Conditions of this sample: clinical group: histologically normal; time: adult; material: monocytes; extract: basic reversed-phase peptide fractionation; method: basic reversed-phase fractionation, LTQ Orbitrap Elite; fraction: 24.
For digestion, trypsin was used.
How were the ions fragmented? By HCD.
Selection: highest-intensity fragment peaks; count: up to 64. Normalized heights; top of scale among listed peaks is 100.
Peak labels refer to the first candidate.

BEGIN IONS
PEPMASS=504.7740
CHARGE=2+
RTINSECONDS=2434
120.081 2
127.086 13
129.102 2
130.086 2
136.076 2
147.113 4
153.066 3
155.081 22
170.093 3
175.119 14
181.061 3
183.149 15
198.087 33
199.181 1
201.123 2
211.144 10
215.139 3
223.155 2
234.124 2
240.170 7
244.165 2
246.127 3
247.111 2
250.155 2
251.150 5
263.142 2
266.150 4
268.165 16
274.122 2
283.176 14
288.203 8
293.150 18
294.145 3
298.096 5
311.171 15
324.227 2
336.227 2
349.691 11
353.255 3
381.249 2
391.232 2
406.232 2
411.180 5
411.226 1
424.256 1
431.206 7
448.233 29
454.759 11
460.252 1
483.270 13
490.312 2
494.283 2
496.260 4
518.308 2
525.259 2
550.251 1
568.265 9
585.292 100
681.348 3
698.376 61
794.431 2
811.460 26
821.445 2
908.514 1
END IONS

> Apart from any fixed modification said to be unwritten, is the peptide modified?
Yes, report carbamylation on the N-terminus and carbamidomethylation on C6.

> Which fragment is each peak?
585.29 is y4, 698.38 is y5, 198.09 is b2, 448.23 is y3, 811.46 is y6, 293.15 is y4++, 183.15 is PL-CO internal, 311.17 is b3, 283.18 is a3, 175.12 is y1, 349.69 is y5++, 454.76 is y7++, 211.14 is PL internal, 568.27 is y4-NH3, 288.20 is y2, 431.21 is y3-NH3, 251.15 is LH internal, 298.10 is HC[+57.0215] internal, 411.18 is LHC[+57.0215] internal, 496.26 is precursor-NH3++, 246.13 is C[+57.0215]L-CO internal, 681.35 is y5-NH3, 170.09 is a2, 324.23 is PLL internal, 274.12 is C[+57.0215]L internal, 223.16 is LH-CO internal, 406.23 is y6++, 794.43 is y6-NH3, 908.51 is y7, 424.26 is b4

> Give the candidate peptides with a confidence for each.
[+43.0058]-GPLLHC[+57.0215]LR, 99%

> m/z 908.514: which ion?
m/z 908.514 corresponds to y7, i.e. the last 7 residues (PLLHCLR), charge 1+.

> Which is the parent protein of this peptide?
Long-chain fatty acid transport protein 3 (SLC27A3, Q5K4L6), residues 204 to 211.